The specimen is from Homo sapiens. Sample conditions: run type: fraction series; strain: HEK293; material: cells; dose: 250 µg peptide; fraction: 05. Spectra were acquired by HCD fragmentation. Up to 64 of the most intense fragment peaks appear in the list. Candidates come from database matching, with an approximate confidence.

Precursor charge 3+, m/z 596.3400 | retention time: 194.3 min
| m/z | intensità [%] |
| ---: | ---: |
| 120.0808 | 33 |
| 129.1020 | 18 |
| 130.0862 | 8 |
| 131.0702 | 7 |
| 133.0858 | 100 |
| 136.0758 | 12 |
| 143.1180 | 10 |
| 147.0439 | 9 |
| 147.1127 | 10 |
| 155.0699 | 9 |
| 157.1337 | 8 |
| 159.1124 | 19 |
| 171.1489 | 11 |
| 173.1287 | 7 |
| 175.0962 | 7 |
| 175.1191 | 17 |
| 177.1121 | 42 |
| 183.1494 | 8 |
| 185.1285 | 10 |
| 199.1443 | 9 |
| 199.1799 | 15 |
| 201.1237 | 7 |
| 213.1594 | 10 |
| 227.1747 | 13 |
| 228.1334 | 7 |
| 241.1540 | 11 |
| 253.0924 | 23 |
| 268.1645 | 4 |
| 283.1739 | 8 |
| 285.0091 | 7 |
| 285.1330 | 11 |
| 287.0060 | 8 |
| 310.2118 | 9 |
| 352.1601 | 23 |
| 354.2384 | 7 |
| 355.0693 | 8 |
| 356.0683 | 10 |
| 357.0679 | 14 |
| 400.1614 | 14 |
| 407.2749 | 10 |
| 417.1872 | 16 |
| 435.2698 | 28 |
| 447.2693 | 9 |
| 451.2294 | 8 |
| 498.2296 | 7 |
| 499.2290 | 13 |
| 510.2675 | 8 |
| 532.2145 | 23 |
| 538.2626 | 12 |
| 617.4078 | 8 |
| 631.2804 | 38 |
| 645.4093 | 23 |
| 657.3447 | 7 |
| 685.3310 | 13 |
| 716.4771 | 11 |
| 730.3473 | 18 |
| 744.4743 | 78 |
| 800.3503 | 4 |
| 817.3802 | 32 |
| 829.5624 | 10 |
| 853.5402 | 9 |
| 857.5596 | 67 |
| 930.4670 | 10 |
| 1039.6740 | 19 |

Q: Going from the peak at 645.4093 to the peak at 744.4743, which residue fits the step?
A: Gap: 99.0650 | Match: valine (V) | Residue mass: 99.0684

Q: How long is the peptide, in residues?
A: The peptide has 16 residues.

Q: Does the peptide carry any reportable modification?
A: No modification to report.

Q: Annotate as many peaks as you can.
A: [(744.4743, "b_7"), (857.5596, "b_8"), (631.2804, "y_5"), (120.0808, "immonium F"), (817.3802, "y_7"), (435.2698, "b_4"), (253.0924, "internal DH"), (352.1601, "internal VDH"), (532.2145, "y_4"), (645.4093, "b_6"), (1039.6740, "b_10-H2O"), (730.3473, "y_6"), (417.1872, "y_3"), (199.1799, "internal LL-CO"), (400.1614, "y_3-NH3"), (499.2290, "internal VDHF"), (227.1747, "internal LL"), (171.1489, "a_2"), (716.4771, "a_7"), (285.1330, "internal HF"), (930.4670, "y_8"), (213.1594, "internal LV"), (407.2749, "a_4"), (829.5624, "a_8"), (310.2118, "internal PLV"), (447.2693, "internal VHPL"), (199.1443, "b_2"), (617.4078, "a_6"), (451.2294, "internal VVDH"), (201.1237, "internal LS"), (173.1287, "internal LS-CO"), (800.3503, "y_7-NH3")]

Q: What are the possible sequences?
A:
#1 VVVHPLVLLSVVDHFN (prob. 99%)

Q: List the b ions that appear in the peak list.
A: b2, b4, b6, b7 and b8.